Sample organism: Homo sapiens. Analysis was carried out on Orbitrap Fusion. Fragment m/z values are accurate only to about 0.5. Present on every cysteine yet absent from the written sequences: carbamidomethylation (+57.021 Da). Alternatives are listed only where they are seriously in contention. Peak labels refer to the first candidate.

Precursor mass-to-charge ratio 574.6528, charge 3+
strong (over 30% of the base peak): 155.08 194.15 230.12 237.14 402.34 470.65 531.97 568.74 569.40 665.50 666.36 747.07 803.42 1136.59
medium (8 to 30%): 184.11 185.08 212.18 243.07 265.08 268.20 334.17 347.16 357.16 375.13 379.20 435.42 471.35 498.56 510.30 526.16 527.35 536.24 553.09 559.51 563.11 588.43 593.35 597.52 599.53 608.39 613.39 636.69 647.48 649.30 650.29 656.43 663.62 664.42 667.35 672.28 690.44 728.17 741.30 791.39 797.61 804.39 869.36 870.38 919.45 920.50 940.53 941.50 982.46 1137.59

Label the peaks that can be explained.
155.08: y1
268.20: y2
510.30: y4
666.36: y6
803.42: y7
402.34: y7^2
940.53: y8
470.65: y8^2
1136.59: y10
665.50: y12^2
747.07: y13^2
498.56: y13^3
797.61: y14^2
531.97: y14^3
230.12: b3
919.45: b9
728.17: b14^2
379.20: y3-NH3
649.30: y6-NH3
375.13: b4-H2O
667.35: y6 M+1
804.39: y7 M+1
920.50: b9 M+1
941.50: y8 M+1
1137.59: y10 M+1

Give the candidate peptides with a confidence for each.
GATYGK(+8.01)PVHHGVNQLK(+8.01)
Conf.: 99%